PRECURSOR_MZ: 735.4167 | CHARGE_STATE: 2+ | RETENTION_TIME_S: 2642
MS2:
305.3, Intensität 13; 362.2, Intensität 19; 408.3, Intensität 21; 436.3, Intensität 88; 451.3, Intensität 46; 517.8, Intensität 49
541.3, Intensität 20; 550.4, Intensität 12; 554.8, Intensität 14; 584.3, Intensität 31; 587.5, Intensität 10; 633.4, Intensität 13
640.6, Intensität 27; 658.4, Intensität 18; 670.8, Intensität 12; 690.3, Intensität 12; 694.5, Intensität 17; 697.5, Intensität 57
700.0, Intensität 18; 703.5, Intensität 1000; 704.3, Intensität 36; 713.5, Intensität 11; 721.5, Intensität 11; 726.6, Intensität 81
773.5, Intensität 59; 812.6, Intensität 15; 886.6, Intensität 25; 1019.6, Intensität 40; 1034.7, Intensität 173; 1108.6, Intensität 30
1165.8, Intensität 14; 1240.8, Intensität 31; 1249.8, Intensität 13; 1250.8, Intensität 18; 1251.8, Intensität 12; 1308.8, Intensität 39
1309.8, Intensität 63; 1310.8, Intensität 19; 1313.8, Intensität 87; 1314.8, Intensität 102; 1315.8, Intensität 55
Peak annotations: 362.2 b1, 451.3 y1, 550.4 y2, 658.4 b4, 697.5 y3, 726.6 precursor-H2O²⁺, 773.5 b5, 1019.6 b7, 1108.6 y7
Rank 1: (tmtpro)-GPQADM(ox)VK(tmtpro), probability 0.90
Modified residues: a TMTpro tag on the N-terminus, oxidation on M6 and a TMTpro tag on K8
Elemental formula: C51[13C]14H110N12[15N]4O19S
Calculated monoisotopic mass: 1468.8205 Da
Matched intensity: 15%
Bond coverage: 5 of 7
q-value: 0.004
Residues whose order the peaks leave open: P2-A4

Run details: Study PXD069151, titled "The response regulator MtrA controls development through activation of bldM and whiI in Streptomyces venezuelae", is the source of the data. Sample species: Streptomyces venezuelae. The study asks how the response regulator MtrA controls development in Streptomyces venezuelae, whose deletion mutant is bald on R2YE but sporulates on MYM agar. Wild-type and mtrA deletion strains were grown on MYM or R2YE (without glucose) agar and compared by TMT-multiplexed proteomics. The proteins were cleaved with trypsin. The spectra come from Orbitrap Eclipse, and fragmentation was by CID. Fragment tolerance: 0.5 m/z.